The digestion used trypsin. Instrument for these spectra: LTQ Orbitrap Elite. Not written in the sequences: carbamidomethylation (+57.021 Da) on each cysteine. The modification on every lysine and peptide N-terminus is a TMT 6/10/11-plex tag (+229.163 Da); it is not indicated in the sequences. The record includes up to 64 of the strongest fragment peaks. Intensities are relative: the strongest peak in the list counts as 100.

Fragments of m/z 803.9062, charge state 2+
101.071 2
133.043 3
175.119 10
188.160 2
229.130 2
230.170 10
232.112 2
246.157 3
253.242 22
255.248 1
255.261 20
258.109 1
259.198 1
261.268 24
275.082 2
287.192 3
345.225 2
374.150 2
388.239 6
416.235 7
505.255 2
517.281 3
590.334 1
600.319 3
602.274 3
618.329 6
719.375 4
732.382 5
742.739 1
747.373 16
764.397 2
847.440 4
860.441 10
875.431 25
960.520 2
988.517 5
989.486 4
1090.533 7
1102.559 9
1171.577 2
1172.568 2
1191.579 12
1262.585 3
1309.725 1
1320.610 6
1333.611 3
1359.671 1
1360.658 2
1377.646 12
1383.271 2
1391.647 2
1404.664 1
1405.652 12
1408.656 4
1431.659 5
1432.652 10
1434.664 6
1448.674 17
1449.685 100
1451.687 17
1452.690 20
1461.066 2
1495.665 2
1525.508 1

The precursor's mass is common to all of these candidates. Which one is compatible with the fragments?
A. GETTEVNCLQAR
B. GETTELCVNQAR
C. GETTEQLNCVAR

Option: C; peptide: GETTEQLNCVAR. Matched fragment ions of the b and y series: 12 for A, 12 for B and 18 for C.

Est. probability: 99%
Ion assignments:
175.119 → y1
246.157 → y2
345.225 → y3
505.255 → y4
732.382 → y6
860.441 → y7
989.486 → y8
1090.533 → y9
1191.579 → y10
287.192 → b1
416.235 → b2
517.281 → b3
618.329 → b4
747.373 → b5
875.431 → b6
988.517 → b7
1102.559 → b8
1262.585 → b9
229.130 → y2-NH3
602.274 → y5-NH3
600.319 → b4-H2O
259.198 → a1
388.239 → a2
590.334 → a4
719.375 → a5
847.440 → a6
960.520 → a7
374.150 → NCV internal
101.071 → immonium Q
133.043 → immonium C(cam)
230.170 → cleaved tag